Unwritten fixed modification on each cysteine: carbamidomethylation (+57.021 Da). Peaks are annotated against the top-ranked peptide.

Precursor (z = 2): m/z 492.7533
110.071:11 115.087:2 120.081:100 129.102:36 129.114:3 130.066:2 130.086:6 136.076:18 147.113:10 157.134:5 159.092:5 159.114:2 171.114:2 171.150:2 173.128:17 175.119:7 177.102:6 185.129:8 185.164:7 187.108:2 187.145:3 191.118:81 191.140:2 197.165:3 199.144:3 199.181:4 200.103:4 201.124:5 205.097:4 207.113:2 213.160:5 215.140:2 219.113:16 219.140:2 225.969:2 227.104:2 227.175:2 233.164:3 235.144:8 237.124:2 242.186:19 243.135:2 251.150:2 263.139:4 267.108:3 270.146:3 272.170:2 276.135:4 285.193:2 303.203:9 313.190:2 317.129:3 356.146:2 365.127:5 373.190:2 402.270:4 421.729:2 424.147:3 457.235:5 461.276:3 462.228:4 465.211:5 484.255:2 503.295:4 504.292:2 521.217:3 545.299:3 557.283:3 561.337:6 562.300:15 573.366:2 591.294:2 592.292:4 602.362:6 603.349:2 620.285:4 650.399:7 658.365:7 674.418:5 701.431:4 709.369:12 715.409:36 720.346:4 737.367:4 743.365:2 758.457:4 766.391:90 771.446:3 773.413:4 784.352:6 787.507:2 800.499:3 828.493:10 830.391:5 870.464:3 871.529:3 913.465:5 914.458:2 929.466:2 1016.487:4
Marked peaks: 147.11 [y1 +K], 303.20 [y3 +GV], 402.27 [y4 +V], 562.30 [y5 +C], 709.37 [y6 +F], 766.39 [y7 +G], 913.47 [y8 +F], 457.24 [y8^2], 219.11 [b2 +AF], 276.14 [b3 +G], 129.10 [y1-18], 130.09 [y1-17], 285.19 [y3-18], 191.12 [a2], 177.10 [int. FG-28], 205.10 [int. FG], 317.13 [int. CVG], 365.13 [int. GFC], 120.08 [Imm-F]
Top candidate: AFGFCVGVK (firm, 99%)
Modifications: only the fixed ones; Chemical formula: C46H69N11O11S; Intensity explained: 53%; Taxon: Scophthalmus maximus; Order not shown by the fragments: G7-V8
Probably co-isolated: YVVTSVSWWSHK/3 at m/z 493.59, with 263.14 [b2], 557.28 [y4], 743.37 [y5], 830.39 [y6], 929.47 [y7]

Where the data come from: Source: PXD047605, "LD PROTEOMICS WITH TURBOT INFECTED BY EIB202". Source organism: Scophthalmus maximus. Sample details: material: liver lipid droplets; time: 48 hours post-injection; treatment: PBS injection (control). Proteins were proteolysed with trypsin. Note that the data were acquired on Q Exactive HF with HCD fragmentation.